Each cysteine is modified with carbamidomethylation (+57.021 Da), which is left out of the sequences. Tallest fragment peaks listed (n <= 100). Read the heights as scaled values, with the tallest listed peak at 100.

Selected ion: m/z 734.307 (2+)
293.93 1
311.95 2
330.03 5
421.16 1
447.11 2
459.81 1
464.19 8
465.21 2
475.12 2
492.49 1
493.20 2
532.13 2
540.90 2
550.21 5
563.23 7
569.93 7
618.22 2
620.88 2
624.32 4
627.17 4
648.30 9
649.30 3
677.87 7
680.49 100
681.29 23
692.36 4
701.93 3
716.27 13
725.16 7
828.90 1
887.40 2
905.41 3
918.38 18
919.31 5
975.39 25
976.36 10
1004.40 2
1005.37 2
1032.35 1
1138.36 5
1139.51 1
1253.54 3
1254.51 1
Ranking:
#1 (+42.01)-ATDYGPEEVCER (0.80)
#2 other (0.20)
Neutral mass: 1466.599 Da
Peaks accounted for: b3+ 330.03, y3-NH3+ 447.11, y3+ 464.19, b4+ 493.20, b5+ 550.21, y4+ 563.23, y9++ 569.93, y10++ 627.17, y11++ 677.87, y5+ 692.36, b8+ 905.41, y7+ 918.38, y7+ M+1 919.31, y8+ 975.39, y8+ M+1 976.36, b9+ 1004.40, y9+ 1138.36, y9+ M+1 1139.51, y10+ 1253.54, y10+ M+1 1254.51

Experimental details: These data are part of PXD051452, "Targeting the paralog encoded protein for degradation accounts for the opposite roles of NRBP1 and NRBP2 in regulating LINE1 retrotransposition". The sample analysed here came from Homo sapiens. Sample conditions: strain: MCF-7; material: cells; extract: immunoprecipitate, in-gel trypsin digest. Proteins were cut into peptides with trypsin. Fragment m/z values are accurate only to about 0.5.